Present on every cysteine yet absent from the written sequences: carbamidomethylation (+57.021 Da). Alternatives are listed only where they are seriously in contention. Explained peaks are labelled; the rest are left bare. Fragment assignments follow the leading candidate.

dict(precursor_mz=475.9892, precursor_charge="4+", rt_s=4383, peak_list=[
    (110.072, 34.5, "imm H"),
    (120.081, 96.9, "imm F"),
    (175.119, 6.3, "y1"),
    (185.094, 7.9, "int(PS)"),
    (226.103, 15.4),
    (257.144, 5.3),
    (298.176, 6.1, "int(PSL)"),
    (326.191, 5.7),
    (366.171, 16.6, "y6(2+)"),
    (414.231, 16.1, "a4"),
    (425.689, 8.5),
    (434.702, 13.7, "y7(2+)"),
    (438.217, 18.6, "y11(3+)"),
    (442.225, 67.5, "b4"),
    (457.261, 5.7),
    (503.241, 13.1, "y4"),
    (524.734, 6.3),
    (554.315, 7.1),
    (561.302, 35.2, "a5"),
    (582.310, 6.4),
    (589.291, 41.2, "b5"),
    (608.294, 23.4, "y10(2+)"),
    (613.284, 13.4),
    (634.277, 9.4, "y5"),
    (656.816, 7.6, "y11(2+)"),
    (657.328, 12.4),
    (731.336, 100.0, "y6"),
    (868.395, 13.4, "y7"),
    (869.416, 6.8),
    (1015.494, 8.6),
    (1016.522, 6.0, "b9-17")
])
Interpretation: RPMGFPSLFHPMCPAR - 0.90
Modifications: only the fixed ones; Share of listed intensity explained: 84%; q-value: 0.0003; Protein match: Heat shock protein beta-6 (HSPB6, A0A6J0VBQ9); Residues: 12-27; Order taken from the database: R1-G4, S7-F9, C13-A15

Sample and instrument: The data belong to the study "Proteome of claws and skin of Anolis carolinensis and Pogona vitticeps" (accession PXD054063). Species in the dataset: Anolis carolinensis and Pogona vitticeps. Recorded for this sample: material: back skin. The proteins underwent trypsin digestion. The instrument was Orbitrap Exploris 480, and the fragmentation method was HCD.